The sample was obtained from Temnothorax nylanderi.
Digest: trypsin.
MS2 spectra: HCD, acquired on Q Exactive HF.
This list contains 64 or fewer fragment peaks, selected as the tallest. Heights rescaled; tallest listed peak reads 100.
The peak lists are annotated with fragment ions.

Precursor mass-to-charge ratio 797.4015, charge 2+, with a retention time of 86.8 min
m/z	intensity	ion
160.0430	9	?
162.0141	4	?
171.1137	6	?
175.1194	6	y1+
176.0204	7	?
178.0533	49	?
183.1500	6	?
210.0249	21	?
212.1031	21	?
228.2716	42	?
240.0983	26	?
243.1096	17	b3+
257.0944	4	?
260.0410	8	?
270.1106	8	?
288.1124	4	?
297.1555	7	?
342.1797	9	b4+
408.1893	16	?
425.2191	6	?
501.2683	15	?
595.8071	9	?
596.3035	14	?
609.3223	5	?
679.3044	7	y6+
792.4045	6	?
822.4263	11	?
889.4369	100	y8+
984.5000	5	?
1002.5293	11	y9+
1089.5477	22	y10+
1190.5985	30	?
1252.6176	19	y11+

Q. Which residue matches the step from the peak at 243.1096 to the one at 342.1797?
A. Subtraction gives 99.0701, which matches the residue mass of valine (V) (99.0684).

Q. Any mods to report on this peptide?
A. The answer is yes: carbamidomethylation on C13.

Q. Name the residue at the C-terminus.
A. R, that is, arginine.

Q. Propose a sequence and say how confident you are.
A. GGQVYSIPIGGMC[+57.0215]VR - 99%